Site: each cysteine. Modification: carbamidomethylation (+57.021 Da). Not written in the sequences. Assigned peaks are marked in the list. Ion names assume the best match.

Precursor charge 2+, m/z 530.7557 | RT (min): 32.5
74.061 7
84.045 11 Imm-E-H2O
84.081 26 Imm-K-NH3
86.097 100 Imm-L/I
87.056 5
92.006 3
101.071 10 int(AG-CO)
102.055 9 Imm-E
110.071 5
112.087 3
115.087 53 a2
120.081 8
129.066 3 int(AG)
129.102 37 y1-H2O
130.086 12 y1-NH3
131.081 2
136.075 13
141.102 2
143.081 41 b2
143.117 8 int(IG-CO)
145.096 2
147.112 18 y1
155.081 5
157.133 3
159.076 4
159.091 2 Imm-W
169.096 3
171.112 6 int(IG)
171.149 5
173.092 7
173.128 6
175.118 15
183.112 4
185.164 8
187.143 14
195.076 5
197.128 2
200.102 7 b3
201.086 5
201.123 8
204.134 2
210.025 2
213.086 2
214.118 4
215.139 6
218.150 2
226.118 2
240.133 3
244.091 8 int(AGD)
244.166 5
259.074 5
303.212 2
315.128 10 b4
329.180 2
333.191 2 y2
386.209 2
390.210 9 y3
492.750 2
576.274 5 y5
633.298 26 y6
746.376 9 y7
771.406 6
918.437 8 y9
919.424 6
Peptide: AAGDIGGEGWK
How sure: 99%
Molecular formula: C46H69N13O16
Precursor error: -1.6 ppm
Matched intensity: 68%
Backbone bonds with an ion: 8 of 10
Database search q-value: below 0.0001

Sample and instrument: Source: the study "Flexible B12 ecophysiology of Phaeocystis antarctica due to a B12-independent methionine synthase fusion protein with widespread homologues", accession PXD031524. Organism(s): Phaeocystis antarctica. The proteins underwent trypsin digestion. Run on Q Exactive.